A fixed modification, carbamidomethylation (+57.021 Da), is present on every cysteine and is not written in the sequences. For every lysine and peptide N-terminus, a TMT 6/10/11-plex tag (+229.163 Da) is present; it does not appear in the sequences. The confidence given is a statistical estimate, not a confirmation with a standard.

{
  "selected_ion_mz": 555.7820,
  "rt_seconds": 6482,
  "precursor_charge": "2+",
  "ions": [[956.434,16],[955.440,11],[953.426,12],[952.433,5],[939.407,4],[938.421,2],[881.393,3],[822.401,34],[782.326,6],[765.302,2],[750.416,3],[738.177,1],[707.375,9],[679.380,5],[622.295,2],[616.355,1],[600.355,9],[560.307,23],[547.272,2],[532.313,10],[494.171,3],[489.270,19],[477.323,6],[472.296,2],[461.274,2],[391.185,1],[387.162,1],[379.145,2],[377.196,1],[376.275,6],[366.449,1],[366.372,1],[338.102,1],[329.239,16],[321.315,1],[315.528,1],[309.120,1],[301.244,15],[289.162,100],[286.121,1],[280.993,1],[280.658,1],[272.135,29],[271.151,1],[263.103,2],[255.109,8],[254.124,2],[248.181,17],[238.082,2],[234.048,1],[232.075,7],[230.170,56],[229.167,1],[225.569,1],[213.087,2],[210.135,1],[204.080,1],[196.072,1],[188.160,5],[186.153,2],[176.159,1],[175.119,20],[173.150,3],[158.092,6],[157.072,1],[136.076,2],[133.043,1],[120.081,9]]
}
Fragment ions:
- 289.16: y2
- 230.17: whole tag
- 822.40: b5
- 272.14: y2-17
- 560.31: b3
- 175.12: y1
- 489.27: b2
- 329.24: b1
- 301.24: a1
- 532.31: a3
- 120.08: Imm-F
- 707.38: b4
- 232.08: CA internal
- 158.09: y1-17
- 782.33: y6
- 679.38: a4
- 494.17: CAFD internal
- 379.15: CAF internal
- 461.27: a2
- 622.30: y5
- 547.27: prec-17^2
- 765.30: y6-17
- 263.10: FD internal
- 204.08: CA-28 internal
- 387.16: y3-17
- 271.15: y2-18
- 133.04: Imm-C(cam)
Proposed sequence: VCAFDNR (prob. 99%)
Modifications: only the fixed ones
Elemental formula: C44[13C]4H76N13[15N]O14S
Theoretical neutral mass: 1109.5491 Da
Cleavages seen: 6 of 6
Source protein: GTPase IMAP family member 1 (GIMAP1, Q8WWP7)
Protein positions: 185-191

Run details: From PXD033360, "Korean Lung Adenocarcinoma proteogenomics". The sample was obtained from Homo sapiens. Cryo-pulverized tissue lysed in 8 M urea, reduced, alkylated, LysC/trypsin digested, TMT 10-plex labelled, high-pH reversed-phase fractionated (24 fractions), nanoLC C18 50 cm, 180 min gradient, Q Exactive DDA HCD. Recorded for this sample: material: lung tissue; clinical group: never-smoker lung adenocarcinoma without EGFR or ALK alteration; extract: tryptic peptides, high-pH reversed-phase fraction, global proteome; fraction: 18. The digesting enzyme was trypsin. Instrument = Q Exactive; fragmentation = HCD.